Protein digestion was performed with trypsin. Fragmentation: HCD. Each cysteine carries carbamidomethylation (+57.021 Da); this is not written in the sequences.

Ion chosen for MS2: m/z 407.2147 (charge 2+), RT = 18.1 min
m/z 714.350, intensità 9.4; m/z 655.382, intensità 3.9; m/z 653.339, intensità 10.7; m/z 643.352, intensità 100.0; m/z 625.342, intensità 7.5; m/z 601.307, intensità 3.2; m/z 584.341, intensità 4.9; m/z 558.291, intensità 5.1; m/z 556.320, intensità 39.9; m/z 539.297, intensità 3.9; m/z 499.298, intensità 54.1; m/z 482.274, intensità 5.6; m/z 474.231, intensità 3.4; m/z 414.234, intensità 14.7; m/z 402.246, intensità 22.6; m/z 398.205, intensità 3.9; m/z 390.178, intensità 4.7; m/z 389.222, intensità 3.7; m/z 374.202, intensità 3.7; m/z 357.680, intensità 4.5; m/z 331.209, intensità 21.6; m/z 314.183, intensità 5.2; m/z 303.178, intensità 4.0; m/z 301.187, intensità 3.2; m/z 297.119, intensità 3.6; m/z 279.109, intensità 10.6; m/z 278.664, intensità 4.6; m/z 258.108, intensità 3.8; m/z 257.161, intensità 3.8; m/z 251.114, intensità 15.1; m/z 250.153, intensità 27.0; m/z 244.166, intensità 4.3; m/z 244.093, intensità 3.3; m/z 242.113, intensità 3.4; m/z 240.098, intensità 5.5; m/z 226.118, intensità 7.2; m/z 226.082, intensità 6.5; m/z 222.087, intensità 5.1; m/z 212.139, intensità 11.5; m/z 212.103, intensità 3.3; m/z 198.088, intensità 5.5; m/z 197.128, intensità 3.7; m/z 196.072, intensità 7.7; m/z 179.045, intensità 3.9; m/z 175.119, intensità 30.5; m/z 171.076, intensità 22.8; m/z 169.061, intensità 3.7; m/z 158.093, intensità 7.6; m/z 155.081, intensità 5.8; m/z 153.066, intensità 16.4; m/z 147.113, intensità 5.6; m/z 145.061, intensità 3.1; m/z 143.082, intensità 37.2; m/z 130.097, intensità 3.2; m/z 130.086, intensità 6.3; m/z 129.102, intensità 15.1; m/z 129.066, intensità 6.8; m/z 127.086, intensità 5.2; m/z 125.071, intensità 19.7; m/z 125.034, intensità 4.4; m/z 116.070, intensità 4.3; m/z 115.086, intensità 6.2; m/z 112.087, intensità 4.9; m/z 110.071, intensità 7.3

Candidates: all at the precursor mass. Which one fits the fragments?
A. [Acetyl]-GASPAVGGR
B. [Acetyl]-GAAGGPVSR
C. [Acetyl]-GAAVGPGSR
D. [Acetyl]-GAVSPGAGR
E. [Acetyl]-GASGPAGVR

The answer is E. Per candidate, the matched b and y ions number 6 for A, 4 for B, 5 for C, 4 for D and 10 for E.

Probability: 99%
Marked peaks: 175.12: y1, 331.21: y3, 402.25: y4, 499.30: y5, 250.15: y5++, 556.32: y6, 278.66: y6++, 643.35: y7, 171.08: b2, 258.11: b3, 158.09: y1-NH3, 257.16: y2-NH3, 314.18: y3-NH3, 482.27: y5-NH3, 539.30: y6-NH3, 625.34: y7-H2O, 153.07: b2-H2O, 240.10: b3-H2O, 297.12: b4-H2O, 143.08: a2, 398.21: parent-H2O++, 127.09: internal-GP-CO, 129.07: internal-AG, 145.06: internal-SG, 155.08: internal-GP, 226.12: internal-GPA, 242.11: internal-SGP, 112.09: Imm-R-NH3